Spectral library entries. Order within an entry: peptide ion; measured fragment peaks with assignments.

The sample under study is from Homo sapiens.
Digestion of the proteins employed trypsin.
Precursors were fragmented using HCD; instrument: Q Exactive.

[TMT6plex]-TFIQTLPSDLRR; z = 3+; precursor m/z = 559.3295
120.0811 19 "imm(F)"; 147.0766 16; 158.0601 12; 175.0867 26; 175.1191 71 "y1"
212.1033 11; 222.6557 37 "y3(2+)"; 230.1703 65 "intact tag"; 248.1807 49; 288.2029 23
331.2180 27 "b1"; 343.2540 13; 372.2114 34 "y6(2+)"; 376.2758 27; 427.2787 12 "y3-NH3"
444.3045 12 "y3"; 450.2916 12 "a2"; 478.2867 100 "b2"; 491.3037 14; 563.3757 18 "a3"
569.3044 26 "int PSDLR"; 573.3207 11; 587.3145 19; 591.3707 92 "b3"; 606.3305 21
608.3972 10; 618.3122 20; 672.3885 20; 677.3673 12; 683.3821 11
719.4294 57 "b4"; 725.4063 24 "y6-H2O"; 726.3918 31 "y6-NH3"; 743.4152 26 "y6"; 746.3743 10
776.4481 13; 802.4675 24 "b5-H2O"; 820.4775 27 "b5"; 842.4930 21; 962.5468 19
Confidence: 98%

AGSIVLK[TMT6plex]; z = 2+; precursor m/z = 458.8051
145.0608 1 "int GS"; 155.1178 12; 171.0765 4; 171.1127 3; 173.1284 16 "int SI-CO"
176.1596 1; 183.1127 2 "int SI-H2O"; 185.1647 9 "int IV-CO"; 188.1027 3 "a3"; 188.1594 1
197.1284 1; 198.0874 19 "b3-H2O"; 201.1237 5 "int SI"; 212.1394 3; 213.1598 3 "int IV"
216.0978 18 "b3"; 230.1501 1; 230.1701 17 "intact tag"; 240.1340 4 "int GSI-H2O"; 248.1807 3
258.1443 3 "int GSI"; 266.1492 1; 270.1445 5; 282.1809 1; 283.1761 25
297.1553 4; 301.1870 9 "a4"; 311.1712 14 "b4-H2O"; 315.1667 1; 329.1816 3 "b4"
331.2542 2; 359.2487 1 "y1-NH3"; 376.2755 69 "y1"; 382.2445 1; 488.3571 4
489.3595 100 "y2"; 587.4248 1; 588.4279 65 "y3"; 701.5133 1 "y4"
Confidence: 95%

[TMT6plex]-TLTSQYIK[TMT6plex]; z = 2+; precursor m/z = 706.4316
120.0810 4; 136.0757 14 "imm(Y)"; 173.1492 5; 175.1189 11; 175.1562 5
186.1528 4; 188.1593 5; 230.1701 100 "intact tag"; 248.1807 37; 287.1917 10
303.2233 8 "a1"; 331.2178 33 "b1"; 376.2755 57 "y1"; 416.3070 4 "a2"; 438.1728 4
444.3017 26 "b2"; 489.3597 24 "y2"; 545.3486 19 "b3"; 609.2980 10; 632.3809 9 "b4"
652.4224 17 "y3"; 684.4163 5; 684.8603 4; 697.9202 4 "parent-NH3(2+)"; 732.4454 5 "a5"
760.4390 35 "b5"; 764.3802 10; 780.4831 5 "y4"; 867.5153 12 "y5"; 877.4626 11
895.5108 10 "a6"; 923.5020 25 "b6"; 968.5630 13 "y6"; 1036.5900 11 "b7"; 1081.6450 11 "y7"
1182.6958 8; 1253.7283 13; 1254.7404 19; 1255.7341 22; 1257.7445 23
Confidence: 99%